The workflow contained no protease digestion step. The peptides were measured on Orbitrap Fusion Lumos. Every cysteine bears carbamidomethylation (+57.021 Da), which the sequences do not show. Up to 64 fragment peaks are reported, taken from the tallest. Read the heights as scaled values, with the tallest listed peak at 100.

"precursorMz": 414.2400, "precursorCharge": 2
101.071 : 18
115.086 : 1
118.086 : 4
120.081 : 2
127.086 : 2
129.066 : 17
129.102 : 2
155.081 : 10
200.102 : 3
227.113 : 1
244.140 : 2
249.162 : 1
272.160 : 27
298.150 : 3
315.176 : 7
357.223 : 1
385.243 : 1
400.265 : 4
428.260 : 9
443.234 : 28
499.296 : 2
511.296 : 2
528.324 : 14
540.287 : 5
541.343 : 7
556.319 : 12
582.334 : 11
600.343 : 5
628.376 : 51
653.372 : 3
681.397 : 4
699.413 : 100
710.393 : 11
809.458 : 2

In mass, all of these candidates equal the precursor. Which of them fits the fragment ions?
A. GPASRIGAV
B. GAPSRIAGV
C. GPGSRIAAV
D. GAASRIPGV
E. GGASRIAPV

D. Matched b and y ions per candidate: 4 for A, 6 for B, 3 for C, 12 for D and 3 for E.

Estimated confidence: very strong
Fragment ions:
y7+: 699.413
y6+: 628.376
b5+: 443.234
y3+: 272.160
a2+: 101.071
b2+: 129.066
a6+: 528.324
b6+: 556.319
b8+: 710.393
int. PG: 155.081
int. ASRI: 428.260
y5+: 541.343
int. ASR: 315.176
y7-H2O+: 681.397
y1+: 118.086
b7+: 653.372
b3+: 200.102
int. PG-CO: 127.086
int. SR: 244.140
y4+: 385.243
int. SRI: 357.223